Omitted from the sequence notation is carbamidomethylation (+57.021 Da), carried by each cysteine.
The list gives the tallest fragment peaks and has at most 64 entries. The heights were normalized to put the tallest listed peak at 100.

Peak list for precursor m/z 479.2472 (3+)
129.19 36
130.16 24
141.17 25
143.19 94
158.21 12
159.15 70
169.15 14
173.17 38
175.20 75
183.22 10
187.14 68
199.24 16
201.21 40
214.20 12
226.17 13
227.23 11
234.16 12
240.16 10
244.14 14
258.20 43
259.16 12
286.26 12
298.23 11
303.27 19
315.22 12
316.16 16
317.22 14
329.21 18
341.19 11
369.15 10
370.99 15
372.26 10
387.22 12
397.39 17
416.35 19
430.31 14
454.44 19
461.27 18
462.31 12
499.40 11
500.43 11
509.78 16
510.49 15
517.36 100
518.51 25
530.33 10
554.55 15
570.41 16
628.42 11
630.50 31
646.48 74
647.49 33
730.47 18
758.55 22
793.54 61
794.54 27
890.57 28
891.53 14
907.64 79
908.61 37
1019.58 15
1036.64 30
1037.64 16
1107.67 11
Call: AAADAENFETLKR [99%]
Monoisotopic mass: 1434.7103 Da
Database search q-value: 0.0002
Protein: Uncharacterized protein (Tb10.61.2210, Q388F2)
Measured neutral mass: 1434.720 Da
Residues the ladder does not order: none
Peaks accounted for: b2 (143.19), y1-NH3 (158.21), y1 (175.20), b3 (214.20), y2-NH3 (286.26), y2 (303.27), b4 (329.21), a5 (372.26), y6++ (397.39), y3 (416.35), y7++ (454.44), y4-H2O (499.40), y4-NH3 (500.43), y4 (517.36), y4 M+1 (518.51), y9++ (554.55), y5-H2O (628.42), y5 (646.48), y6 (793.54), y6 M+1 (794.54), y7-NH3 (890.57), y7-NH3 M+1 (891.53), y7 (907.64), y7 M+1 (908.61), y8-NH3 (1019.58), y8 (1036.64), y8 M+1 (1037.64), y9 (1107.67)

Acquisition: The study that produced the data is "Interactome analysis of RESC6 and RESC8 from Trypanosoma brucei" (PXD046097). Sample source (organism): Trypanosoma brucei. Experimental condition: strain: procyclic form 29-13; material: mitochondrial extract; extract: streptavidin pulldown of biotinylated proteins; genotype: RESC8-TurboID, RESC14 RNAi. The peptides come from proteins digested with trypsin. The peptide ions were fragmented by HCD; the mass spectrometer was Orbitrap Fusion Lumos. The fragment scans are low resolution (about ±0.5 m/z).